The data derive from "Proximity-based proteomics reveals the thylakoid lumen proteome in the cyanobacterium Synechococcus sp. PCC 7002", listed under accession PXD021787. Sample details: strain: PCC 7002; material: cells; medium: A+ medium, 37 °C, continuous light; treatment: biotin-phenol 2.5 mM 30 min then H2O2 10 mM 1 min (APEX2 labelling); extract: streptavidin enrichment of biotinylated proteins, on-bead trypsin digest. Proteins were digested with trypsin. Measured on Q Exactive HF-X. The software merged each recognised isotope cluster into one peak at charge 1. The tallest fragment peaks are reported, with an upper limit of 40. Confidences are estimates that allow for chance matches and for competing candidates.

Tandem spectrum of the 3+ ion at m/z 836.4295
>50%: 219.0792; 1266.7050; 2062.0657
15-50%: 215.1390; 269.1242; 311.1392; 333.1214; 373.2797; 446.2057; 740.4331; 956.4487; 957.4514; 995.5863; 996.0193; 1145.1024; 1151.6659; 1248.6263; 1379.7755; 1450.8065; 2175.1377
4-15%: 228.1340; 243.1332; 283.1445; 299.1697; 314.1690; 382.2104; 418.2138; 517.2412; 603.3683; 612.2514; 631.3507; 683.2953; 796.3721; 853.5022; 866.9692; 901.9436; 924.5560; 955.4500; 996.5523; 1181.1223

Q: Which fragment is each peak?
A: 373.2797: y3, 603.3683: y5, 740.4331: y6, 853.5022: y7, 924.5560: y8, 995.5863: y9, 1151.6659: y11, 1266.7050: y12, 1379.7755: y13, 1450.8065: y14, 996.0193: y19++, 2062.0657: y20, 2175.1377: y21, 1145.1024: y22++, 219.0792: b2, 333.1214: b3, 446.2057: b4, 517.2412: b5, 269.1242: b3-CH4SO, 382.2104: b4-CH4SO, 418.2138: a4, 215.1390: internal-EL-CO, 228.1340: internal-NL, 243.1332: internal-EL, 299.1697: internal-ANL

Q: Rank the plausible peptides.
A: M(ox)ANLAC(cam)VGSHAIN(deam)GVAALHTELLK
Reliability: confident, 99%

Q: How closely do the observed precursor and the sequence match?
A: Referenced to the computed m/z of 836.4297, the error is -0.2 ppm.

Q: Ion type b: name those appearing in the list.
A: b2, b3, b4 and b5.

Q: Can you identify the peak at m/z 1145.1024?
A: m/z 1145.1024 is assigned as y22++, that is, the last 22 residues (NLACVGSHAINGVAALHTELLK), charge 2+.

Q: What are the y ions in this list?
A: y3, y5, y6, y7, y8, y9, y11, y12, y13, y14, y19, y20, y21 and y22.